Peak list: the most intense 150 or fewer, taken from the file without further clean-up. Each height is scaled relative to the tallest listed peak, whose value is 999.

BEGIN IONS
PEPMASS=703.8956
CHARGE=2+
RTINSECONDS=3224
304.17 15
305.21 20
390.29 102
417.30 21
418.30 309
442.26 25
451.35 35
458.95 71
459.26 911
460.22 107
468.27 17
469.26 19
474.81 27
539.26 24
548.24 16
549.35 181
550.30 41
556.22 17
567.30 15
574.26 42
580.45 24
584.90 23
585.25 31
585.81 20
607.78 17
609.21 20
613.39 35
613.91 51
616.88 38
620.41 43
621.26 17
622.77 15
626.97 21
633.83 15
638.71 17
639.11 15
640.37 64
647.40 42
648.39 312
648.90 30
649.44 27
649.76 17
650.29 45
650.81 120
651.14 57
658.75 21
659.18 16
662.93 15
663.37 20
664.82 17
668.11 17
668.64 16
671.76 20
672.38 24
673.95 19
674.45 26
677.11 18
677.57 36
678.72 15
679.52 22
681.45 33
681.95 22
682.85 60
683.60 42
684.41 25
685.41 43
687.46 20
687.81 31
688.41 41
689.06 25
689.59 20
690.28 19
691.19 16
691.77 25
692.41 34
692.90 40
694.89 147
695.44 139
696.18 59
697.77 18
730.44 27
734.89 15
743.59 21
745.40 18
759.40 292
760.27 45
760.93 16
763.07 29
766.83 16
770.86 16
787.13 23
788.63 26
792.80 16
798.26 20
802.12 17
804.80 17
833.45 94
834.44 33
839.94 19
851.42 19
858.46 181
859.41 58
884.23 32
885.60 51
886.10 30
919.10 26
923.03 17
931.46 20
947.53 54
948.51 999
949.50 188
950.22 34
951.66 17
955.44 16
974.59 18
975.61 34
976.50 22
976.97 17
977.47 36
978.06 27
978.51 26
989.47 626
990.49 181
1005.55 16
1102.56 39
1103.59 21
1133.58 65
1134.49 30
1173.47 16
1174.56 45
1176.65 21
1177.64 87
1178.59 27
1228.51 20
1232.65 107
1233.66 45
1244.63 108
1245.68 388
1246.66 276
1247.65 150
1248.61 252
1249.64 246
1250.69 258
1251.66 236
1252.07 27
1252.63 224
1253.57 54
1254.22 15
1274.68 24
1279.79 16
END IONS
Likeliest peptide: (+304.21)-IMVGQDGQVR
Assignment confidence: very high
Mods: a TMTpro tag on the N-terminus
Elemental formula: C53[13C]7H104N16[15N]2O18S
Monoisotopic mass: 1405.7672 Da
Share of listed intensity explained: 49%
Bonds covered: 7 of 9
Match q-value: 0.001
Peptide ends: one end was not made by the enzyme
Residues whose order the peaks leave open: G4-Q5, G7-Q8
Assignments: 390.29 a1 | 418.30 b1 | 442.26 y4-NH3 | 459.26 y4 | 460.22 y4 isotope | 549.35 b2 | 550.30 b2 isotope | 574.26 y5 | 620.41 a3 | 648.39 b3 | 694.89 precursor-H2O^2+ | 759.40 y7 | 760.27 y7 isotope | 833.45 b5 | 834.44 b5 isotope | 858.46 y8 | 859.41 y8 isotope | 948.51 b6 | 949.50 b6 isotope | 989.47 y9 | 990.49 y9 isotope | 1133.58 b8 | 1134.49 b8 isotope | 1232.65 b9 | 1233.66 b9 isotope

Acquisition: The sample was prepared from Macaca mulatta. The sample: run type: fraction series; material: seminal fluid; mixed conditions: pre-THC, moderate THC, heavy THC and post-discontinuation samples plus pooled reference. The digest was prepared with trypsin. The instrument in this experiment was Orbitrap Fusion. Fragment masses are of low resolution, good to about 0.5 m/z.